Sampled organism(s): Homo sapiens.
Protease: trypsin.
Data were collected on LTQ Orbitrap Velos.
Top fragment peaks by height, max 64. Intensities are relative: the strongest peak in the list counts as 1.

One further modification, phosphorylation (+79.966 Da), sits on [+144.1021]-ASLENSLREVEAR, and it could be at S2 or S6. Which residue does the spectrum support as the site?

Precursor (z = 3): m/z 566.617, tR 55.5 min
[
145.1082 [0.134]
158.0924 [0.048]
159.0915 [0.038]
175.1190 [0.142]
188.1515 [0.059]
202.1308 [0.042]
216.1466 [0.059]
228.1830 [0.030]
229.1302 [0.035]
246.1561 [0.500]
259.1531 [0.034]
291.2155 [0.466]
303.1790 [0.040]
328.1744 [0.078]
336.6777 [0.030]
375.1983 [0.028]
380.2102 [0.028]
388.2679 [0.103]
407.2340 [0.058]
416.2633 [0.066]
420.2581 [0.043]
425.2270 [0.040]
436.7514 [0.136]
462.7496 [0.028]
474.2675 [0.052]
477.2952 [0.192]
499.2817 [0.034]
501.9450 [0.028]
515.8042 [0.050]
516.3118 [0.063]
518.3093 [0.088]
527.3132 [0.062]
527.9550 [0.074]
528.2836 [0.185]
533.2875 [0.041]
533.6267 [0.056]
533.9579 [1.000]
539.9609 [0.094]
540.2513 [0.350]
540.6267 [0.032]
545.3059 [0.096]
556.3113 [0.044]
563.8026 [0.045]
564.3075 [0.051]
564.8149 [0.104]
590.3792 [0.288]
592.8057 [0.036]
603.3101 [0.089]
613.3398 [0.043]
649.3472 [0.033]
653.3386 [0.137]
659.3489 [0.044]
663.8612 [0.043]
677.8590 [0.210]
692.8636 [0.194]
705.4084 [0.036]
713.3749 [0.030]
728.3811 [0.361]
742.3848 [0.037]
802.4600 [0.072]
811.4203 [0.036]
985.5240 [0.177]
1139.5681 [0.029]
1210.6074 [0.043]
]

The site is S6, that is, [+144.1021]-ASLENS[+79.9663]LREVEAR. The observation of b3 at 416.2633, b4 at 545.3059 and b5 at 659.3489 is consistent with S6 and inconsistent with S2.

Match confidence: 99%
Peaks accounted for:
m/z 145.1082: intact tag
m/z 158.0924: y1-NH3
m/z 175.1190: y1
m/z 188.1515: a1
m/z 216.1466: b1
m/z 229.1302: y2-NH3
m/z 246.1561: y2
m/z 303.1790: b2
m/z 375.1983: y3
m/z 380.2102: y6++
m/z 388.2679: a3
m/z 416.2633: b3
m/z 436.7514: y7++
m/z 474.2675: y4
m/z 499.2817: b8-H3PO4++
m/z 528.2836: y9-H3PO4++
m/z 533.9579: prec-H3PO4+++
m/z 545.3059: b4
m/z 563.8026: b9-H3PO4++
m/z 564.3075: b9-H3PO4++ isotope
m/z 592.8057: y10-H3PO4++
m/z 603.3101: y5
m/z 613.3398: b10-H3PO4++
m/z 649.3472: y11-H3PO4++
m/z 659.3489: b5
m/z 677.8590: b11-H3PO4++
m/z 692.8636: y12-H3PO4++
m/z 713.3749: b12-H3PO4++
m/z 742.3848: y6-NH3